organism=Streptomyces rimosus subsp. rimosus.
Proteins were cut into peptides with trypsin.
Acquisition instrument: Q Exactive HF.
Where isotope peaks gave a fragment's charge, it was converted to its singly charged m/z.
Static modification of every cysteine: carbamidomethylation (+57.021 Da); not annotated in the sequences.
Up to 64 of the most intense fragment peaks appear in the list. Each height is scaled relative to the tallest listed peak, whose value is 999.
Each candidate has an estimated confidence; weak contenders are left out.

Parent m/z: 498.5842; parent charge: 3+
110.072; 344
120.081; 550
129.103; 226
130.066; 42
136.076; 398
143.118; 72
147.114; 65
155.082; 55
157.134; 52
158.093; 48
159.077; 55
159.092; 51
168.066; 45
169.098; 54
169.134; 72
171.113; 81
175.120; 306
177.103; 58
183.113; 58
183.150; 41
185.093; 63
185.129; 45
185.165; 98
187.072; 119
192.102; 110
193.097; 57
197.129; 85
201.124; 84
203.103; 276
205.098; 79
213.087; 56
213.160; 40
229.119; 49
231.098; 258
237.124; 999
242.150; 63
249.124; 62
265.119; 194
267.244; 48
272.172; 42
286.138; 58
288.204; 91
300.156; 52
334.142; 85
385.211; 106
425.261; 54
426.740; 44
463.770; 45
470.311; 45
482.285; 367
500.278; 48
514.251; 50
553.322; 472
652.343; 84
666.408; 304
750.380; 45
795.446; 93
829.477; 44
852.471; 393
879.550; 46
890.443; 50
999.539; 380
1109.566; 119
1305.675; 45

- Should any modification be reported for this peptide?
  None to report.

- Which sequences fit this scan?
  TYTEFGELAGHLR 0.99

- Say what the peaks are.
  a2 at 237.124 | Imm-F at 120.081 | y5 at 553.322 | Imm-Y at 136.076 | y8 at 852.471 | y9 at 999.539 | y4 at 482.285 | Imm-H at 110.072 | y1 at 175.120 | y6 at 666.408 | int TE-28 at 203.103 | int TE at 231.098 | b2 at 265.119 | int GE at 187.072 | y7 at 795.446 | y2 at 288.204 | int EFG at 334.142 | int FG at 205.098 | int LAG at 242.150 | int FG-28 at 177.103 | int TE-18 at 213.087 | int GE-28 at 159.077 | y3 at 425.261 | int GEL at 300.156 | int LA-28 at 157.134 | y1-17 at 158.093 | y9(2+) at 500.278 | int LA at 185.129 | y8(2+) at 426.740

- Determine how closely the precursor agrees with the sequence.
  The calculated value is m/z 498.5843, and the resulting error is -0.2 ppm.

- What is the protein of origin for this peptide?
  Acyl-CoA dehydrogenase (mmgC9, A0ABY3YX44), residues 486 to 498.